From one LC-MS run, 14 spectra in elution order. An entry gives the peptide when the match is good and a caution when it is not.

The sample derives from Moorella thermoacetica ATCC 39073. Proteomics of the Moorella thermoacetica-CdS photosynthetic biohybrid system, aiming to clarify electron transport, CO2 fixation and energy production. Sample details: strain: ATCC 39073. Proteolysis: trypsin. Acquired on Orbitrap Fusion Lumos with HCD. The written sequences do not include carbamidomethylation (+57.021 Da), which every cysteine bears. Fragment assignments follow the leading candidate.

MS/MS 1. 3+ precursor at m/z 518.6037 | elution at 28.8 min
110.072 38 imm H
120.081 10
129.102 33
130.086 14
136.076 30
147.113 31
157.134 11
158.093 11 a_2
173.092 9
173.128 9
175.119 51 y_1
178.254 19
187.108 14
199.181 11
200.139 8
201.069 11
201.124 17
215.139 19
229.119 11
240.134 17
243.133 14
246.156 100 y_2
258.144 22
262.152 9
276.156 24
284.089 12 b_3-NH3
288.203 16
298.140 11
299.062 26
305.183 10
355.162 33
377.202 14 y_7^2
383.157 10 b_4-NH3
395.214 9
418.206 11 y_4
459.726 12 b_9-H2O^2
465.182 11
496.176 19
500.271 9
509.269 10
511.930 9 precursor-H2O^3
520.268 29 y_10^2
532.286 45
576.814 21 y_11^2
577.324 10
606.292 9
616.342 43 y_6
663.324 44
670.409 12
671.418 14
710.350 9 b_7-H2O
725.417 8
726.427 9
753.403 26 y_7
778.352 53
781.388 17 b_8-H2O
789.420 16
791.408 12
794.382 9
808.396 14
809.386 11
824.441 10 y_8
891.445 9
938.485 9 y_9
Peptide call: QGDVITNAHVVGDAR as its M+2 isotope, confident
Mods: none
Precursor neutral mass: 1552.789 Da (M+2 peak)
Order not shown by the fragments: Q1-V4, G12-D13

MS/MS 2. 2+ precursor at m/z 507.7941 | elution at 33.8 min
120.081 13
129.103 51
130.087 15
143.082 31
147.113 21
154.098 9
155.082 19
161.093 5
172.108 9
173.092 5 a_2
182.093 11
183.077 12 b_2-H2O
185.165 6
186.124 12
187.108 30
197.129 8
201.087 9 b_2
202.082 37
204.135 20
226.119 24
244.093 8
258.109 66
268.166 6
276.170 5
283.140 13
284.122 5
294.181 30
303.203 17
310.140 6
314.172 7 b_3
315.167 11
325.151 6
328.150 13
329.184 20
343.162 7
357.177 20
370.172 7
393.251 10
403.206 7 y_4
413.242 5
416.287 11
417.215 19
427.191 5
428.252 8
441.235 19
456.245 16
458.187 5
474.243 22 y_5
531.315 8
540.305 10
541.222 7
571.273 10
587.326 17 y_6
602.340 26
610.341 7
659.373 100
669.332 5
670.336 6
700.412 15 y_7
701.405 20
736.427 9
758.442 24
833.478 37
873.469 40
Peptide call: EAILIAGGNR as its M+1 isotope, probable
Mods: none
Precursor neutral mass: 1013.574 Da (M+1 peak)
Order not shown by the fragments: E1-A2, G7-R10

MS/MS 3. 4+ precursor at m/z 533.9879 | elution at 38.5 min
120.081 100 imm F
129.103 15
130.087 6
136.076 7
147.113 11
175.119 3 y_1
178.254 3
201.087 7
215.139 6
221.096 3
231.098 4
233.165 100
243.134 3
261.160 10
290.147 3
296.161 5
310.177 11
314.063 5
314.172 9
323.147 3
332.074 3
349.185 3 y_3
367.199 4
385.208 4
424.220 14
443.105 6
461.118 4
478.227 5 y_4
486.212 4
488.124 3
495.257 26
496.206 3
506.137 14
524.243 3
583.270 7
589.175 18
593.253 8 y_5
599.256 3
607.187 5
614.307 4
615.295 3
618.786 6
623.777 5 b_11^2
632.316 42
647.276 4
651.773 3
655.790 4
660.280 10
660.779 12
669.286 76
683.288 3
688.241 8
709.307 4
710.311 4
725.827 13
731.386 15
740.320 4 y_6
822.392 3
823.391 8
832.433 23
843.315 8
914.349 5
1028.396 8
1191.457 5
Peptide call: AKEN(+0.98)NIDHAHDFFDESSR, possible / AKENN(+0.98)IDHAHDFFDESSR, unlikely
Precursor neutral mass: 2131.922 Da

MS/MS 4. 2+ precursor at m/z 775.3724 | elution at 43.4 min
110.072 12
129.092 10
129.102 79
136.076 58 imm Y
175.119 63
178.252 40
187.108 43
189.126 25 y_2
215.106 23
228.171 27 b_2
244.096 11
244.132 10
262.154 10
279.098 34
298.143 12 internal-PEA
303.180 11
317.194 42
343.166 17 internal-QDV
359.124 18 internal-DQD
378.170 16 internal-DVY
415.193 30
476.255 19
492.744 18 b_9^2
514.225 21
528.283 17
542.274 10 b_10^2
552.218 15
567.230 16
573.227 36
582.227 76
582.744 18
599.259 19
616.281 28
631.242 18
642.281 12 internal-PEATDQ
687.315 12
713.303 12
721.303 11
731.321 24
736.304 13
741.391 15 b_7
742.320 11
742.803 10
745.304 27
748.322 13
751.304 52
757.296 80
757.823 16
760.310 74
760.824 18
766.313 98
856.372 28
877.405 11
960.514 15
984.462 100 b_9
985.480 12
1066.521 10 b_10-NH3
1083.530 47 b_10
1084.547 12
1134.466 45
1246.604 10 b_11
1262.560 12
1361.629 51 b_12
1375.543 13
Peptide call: VKPEATDQDVYDVA, likely
Precursor neutral mass: 1548.730 Da

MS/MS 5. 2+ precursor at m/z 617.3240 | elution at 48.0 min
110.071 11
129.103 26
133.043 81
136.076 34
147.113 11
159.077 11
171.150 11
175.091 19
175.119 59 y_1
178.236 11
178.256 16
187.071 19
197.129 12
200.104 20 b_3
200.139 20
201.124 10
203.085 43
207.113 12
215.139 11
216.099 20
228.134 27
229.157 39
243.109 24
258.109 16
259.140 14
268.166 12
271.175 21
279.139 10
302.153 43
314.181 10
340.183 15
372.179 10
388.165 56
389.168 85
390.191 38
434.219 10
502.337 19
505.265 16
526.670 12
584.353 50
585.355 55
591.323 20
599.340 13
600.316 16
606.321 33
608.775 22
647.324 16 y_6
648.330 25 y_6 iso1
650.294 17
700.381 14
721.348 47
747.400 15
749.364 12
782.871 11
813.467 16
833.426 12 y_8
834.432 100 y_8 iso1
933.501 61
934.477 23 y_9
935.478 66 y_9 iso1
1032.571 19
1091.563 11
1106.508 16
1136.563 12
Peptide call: AAGVTSVAAGWSR as its M+1 isotope, likely
Precursor neutral mass: 1232.633 Da (M+1 peak)

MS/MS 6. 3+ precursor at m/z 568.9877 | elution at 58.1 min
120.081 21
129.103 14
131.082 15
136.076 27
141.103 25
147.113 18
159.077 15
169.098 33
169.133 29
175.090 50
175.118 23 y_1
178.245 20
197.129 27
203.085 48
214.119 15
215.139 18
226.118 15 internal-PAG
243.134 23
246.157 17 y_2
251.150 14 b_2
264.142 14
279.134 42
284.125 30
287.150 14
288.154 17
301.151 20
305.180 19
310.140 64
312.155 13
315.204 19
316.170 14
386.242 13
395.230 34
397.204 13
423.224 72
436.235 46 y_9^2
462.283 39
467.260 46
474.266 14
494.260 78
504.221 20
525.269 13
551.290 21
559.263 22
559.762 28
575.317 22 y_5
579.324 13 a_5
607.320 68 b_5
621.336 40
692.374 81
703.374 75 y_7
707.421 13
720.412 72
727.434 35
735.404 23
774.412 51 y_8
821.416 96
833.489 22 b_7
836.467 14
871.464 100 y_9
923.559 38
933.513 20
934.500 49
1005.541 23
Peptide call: LHQDIIIPAGASLEAR as its M+1 isotope, confident
Mods: none
Precursor neutral mass: 1703.941 Da (M+1 peak)
Order not shown by the fragments: L1-H2, Q3-I5, G10-A11, S12-E14

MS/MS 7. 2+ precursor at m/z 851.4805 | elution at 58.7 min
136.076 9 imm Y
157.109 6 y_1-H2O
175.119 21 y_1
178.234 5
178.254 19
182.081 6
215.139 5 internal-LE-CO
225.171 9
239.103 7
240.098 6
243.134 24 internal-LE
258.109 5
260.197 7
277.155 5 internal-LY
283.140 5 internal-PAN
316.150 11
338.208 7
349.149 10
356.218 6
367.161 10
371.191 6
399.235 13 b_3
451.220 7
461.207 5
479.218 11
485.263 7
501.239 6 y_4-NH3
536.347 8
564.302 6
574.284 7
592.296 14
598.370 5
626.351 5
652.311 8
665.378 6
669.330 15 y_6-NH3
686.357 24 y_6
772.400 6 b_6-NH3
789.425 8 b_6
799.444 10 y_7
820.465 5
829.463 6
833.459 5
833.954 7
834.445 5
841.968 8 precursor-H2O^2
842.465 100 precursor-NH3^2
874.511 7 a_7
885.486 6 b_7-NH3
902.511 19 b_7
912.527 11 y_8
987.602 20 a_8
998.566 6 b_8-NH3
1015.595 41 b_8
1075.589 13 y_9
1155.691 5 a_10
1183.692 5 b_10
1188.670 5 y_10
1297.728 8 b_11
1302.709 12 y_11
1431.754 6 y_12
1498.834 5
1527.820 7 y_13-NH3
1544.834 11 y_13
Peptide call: RLENLYLLPANQTR as its M+1 isotope, confident
Mods: none
Precursor neutral mass: 1700.946 Da (M+1 peak)
Order not shown by the fragments: P9-A10, Q12-T13

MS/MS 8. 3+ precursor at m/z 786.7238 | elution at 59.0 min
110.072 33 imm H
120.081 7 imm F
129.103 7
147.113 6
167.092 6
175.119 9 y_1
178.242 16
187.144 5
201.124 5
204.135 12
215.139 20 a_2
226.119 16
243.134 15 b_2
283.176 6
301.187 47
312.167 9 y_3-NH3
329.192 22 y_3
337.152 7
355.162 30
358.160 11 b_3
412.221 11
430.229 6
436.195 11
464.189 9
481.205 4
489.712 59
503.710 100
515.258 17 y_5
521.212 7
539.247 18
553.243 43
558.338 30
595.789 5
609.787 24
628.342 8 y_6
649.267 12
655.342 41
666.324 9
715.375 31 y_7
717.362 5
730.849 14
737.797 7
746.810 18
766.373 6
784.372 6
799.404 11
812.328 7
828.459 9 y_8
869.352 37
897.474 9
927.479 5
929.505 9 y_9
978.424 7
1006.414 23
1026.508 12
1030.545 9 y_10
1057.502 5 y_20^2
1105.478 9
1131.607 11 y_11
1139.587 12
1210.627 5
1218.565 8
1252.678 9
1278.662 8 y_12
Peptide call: IEDFGGHQGHFTTTISLGEPGR as its M+2 isotope, probable
Mods: none
Precursor neutral mass: 2357.150 Da (M+2 peak)
Order not shown by the fragments: I1-E2, F4-H10, G18-E19, P20-G21

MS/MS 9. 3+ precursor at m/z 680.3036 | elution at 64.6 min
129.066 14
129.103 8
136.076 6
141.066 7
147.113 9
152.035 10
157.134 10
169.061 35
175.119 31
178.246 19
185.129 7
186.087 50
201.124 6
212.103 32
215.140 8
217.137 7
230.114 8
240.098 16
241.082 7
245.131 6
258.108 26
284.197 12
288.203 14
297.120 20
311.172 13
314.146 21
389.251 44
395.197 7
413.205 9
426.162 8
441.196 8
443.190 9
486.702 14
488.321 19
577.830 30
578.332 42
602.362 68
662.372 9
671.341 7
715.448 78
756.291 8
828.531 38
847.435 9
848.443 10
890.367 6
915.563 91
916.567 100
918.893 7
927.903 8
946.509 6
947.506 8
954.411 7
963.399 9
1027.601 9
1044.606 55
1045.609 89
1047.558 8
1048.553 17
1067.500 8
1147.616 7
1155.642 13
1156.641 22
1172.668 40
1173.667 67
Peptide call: none found
Precursor neutral mass: 2037.889 Da

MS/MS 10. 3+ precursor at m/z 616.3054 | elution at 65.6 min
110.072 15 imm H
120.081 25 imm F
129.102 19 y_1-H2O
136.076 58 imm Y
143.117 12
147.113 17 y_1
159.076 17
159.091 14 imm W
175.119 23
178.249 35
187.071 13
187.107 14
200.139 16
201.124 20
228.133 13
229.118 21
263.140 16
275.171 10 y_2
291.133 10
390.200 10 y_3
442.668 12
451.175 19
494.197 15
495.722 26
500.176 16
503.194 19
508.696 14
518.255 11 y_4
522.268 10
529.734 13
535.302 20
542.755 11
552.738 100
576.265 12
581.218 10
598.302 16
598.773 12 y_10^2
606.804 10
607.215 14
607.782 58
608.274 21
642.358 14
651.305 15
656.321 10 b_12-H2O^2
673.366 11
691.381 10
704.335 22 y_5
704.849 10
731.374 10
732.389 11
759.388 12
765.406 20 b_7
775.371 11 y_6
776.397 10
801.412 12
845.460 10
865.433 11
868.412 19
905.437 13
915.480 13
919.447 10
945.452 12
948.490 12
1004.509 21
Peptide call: FPHLVGNYGSAWQN(+0.98)QK, probable
Mods: deamidation on N14
Precursor mass error: +7.9 ppm
Precursor neutral mass: 1845.894 Da
Order not shown by the fragments: F1-G6, Y8-S10

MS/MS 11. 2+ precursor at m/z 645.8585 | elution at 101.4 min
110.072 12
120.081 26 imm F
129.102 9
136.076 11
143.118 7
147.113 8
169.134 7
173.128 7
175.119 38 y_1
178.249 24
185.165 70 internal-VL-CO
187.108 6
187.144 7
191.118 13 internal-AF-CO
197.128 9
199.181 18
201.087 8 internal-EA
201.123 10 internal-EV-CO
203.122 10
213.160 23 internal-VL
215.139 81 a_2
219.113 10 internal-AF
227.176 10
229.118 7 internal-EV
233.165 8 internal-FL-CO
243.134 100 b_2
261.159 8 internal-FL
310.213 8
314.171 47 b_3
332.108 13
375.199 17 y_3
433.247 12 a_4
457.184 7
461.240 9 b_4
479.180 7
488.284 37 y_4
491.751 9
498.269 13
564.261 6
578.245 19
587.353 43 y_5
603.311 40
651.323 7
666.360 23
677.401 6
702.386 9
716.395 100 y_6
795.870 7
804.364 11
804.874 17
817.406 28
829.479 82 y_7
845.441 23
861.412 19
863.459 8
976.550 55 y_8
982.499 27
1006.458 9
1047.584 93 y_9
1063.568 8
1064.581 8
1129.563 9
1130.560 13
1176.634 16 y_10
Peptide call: LEAFLEVLAER as its M+1 isotope, confident
Mods: none
Precursor neutral mass: 1289.702 Da (M+1 peak)
Order not shown by the fragments: A9-E10

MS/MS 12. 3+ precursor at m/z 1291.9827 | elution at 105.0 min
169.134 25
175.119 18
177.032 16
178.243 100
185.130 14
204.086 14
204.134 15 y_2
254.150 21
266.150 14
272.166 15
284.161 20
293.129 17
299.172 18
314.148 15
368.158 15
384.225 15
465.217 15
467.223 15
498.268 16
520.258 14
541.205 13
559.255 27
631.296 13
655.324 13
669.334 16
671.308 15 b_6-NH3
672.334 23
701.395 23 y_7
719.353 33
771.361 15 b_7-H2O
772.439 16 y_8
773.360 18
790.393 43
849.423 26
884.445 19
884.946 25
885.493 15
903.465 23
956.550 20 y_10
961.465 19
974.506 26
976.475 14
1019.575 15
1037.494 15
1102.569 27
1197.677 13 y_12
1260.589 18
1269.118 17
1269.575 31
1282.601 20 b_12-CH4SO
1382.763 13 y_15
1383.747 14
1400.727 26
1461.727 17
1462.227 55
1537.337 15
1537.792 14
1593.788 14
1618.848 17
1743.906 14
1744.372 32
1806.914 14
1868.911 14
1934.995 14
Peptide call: IM(+15.99)ENALTSNNNQIDAVVASNDSTAGGAIQALAAQNLAGK as its M+2 isotope, possible
Precursor neutral mass: 3872.926 Da (M+2 peak)

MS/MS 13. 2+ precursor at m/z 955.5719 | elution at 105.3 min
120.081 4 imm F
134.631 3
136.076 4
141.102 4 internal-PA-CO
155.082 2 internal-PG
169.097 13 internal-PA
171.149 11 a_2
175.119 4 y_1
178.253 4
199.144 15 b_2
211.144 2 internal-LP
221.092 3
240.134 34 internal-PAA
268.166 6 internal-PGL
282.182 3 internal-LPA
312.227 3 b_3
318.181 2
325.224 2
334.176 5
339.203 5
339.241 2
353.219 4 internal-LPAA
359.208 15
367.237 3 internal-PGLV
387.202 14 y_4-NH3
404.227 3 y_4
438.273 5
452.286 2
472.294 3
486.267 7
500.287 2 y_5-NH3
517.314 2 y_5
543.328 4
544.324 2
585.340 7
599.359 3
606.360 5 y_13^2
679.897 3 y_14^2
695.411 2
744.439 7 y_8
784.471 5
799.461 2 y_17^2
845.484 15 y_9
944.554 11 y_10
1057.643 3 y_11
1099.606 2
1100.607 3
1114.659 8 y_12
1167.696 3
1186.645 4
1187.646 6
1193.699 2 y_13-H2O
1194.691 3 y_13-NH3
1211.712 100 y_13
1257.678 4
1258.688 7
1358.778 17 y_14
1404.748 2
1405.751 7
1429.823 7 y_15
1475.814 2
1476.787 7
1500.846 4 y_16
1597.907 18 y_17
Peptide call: VVLPAAFPGLVTGGIITAGR as its M+1 isotope, confident
Mods: none
Precursor neutral mass: 1909.129 Da (M+1 peak)
Order not shown by the fragments: G13-I15, T17-G19

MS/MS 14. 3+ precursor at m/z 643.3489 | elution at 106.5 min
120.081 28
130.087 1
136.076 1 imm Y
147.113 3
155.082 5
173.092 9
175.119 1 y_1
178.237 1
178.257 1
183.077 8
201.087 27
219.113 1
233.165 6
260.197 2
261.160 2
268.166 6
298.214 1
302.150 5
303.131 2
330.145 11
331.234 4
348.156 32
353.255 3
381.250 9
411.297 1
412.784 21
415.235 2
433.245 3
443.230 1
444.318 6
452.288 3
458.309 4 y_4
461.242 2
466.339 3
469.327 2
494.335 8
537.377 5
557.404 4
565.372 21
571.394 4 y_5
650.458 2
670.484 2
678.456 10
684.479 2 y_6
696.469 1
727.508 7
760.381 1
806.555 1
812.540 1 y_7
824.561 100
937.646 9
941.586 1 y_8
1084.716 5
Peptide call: QDISEHYLEQLIAVLR as its M+1 isotope, probable
Mods: none
Species: Moorella thermoacetica
Precursor neutral mass: 1927.025 Da (M+1 peak)
Order not shown by the fragments: Q1-L8, A13-L15